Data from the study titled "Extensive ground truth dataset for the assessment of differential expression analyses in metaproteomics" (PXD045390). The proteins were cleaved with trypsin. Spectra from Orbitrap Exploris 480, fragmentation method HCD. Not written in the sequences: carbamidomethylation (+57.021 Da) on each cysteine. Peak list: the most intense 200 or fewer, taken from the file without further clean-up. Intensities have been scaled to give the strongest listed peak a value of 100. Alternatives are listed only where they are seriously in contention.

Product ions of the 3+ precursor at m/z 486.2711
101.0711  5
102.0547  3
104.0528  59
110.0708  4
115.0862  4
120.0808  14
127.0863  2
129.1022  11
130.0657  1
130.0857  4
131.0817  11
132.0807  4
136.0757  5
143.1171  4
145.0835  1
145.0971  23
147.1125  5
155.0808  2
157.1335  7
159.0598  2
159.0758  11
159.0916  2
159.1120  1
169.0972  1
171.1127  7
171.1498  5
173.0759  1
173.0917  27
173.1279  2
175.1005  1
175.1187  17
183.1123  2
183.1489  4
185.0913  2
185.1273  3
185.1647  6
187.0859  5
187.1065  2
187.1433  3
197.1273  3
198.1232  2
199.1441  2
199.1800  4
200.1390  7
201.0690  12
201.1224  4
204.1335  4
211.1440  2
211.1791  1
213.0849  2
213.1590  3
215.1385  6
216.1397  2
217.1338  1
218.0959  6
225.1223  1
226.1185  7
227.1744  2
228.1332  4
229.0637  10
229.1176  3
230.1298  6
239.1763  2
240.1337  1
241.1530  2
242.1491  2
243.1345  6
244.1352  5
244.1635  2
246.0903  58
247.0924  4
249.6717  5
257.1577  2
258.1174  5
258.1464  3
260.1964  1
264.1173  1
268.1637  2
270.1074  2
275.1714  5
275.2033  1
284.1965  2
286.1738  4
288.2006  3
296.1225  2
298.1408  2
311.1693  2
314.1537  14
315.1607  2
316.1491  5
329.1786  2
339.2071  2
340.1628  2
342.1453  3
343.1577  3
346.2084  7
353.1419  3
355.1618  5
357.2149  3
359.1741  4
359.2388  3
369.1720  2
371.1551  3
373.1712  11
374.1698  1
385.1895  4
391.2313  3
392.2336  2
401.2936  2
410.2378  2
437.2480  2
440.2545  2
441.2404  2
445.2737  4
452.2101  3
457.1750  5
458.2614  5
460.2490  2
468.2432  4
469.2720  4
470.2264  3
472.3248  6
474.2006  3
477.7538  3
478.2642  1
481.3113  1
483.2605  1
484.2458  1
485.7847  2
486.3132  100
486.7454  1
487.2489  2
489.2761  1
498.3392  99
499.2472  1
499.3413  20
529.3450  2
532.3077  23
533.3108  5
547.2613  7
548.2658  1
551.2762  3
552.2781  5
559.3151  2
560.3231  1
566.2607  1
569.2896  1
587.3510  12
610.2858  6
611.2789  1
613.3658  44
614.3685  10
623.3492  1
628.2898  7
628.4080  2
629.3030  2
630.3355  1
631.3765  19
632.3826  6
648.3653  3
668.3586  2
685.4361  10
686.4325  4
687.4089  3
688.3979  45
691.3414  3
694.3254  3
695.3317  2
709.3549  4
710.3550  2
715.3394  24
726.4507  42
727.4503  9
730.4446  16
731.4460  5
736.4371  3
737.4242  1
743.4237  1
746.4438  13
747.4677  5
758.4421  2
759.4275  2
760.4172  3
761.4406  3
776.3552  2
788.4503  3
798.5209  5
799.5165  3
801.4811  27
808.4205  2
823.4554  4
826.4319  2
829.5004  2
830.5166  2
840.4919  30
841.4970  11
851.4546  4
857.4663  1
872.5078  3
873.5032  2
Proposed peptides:
#1 SAVGPDTVVVSVAAGK, probability 0.99
PTMs: none | Monoisotopic mass: 1455.7933 Da | Matched intensity: 17% | Observed mass: 1455.791 Da | Stretches of unproven order: S1-A2, G4-T7
Explained peaks: 129.1022 = y1-H2O, 130.0857 = y1-NH3, 131.0817 = a2, 147.1125 = y1, 159.0758 = b2, 187.1065 = y2-NH3, 204.1335 = y2, 240.1337 = b3-H2O, 258.1464 = b3, 275.1714 = y3, 329.1786 = y4-NH3, 346.2084 = y4, 357.2149 = y8-NH3^2, 445.2737 = y5, 532.3077 = y6, 533.3108 = y6 isotope, 610.2858 = b7-H2O, 613.3658 = y7-H2O, 614.3685 = y7-H2O isotope, 628.2898 = b7, 631.3765 = y7, 632.3826 = y7 isotope, 709.3549 = b8-H2O, 710.3550 = b8-H2O isotope, 730.4446 = y8, 731.4460 = y8 isotope, 808.4205 = b9-H2O, 826.4319 = b9